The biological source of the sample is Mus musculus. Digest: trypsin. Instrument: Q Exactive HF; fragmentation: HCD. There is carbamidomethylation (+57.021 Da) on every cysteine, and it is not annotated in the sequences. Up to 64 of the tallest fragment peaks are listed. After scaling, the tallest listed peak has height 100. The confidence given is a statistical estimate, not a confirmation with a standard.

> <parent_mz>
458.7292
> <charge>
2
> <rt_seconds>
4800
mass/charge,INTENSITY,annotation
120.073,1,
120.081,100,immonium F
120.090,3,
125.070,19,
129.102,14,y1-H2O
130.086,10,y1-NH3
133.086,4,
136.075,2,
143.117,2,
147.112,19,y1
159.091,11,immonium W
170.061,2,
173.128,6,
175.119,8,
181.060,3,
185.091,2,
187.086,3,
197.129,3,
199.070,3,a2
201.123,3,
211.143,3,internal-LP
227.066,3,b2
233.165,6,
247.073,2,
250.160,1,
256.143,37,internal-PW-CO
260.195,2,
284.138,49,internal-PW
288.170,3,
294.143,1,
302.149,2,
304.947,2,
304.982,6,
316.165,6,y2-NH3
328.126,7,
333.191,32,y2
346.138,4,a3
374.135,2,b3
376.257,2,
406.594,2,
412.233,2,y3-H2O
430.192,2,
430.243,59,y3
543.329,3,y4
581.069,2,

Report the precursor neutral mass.
Using (m/z − 1.00728) × 2, the mass is 915.444 Da.

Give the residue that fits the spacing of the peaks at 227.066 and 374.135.
Difference 147.069, in line with phenylalanine (F) (residue mass 147.068).

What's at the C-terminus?
Residue: lysine (K).

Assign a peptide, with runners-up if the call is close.
(pyro)-QDFLPWK
Estimated confidence: 99%
Runners-up: none

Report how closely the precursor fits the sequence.
The calculated value is m/z 458.7318, and the resulting error is -5.7 ppm.

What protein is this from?
Metastasis-associated protein MTA1 (Mta1, Q8K4B0), residues 312 to 318 (not unique: other genes encoding it, 2).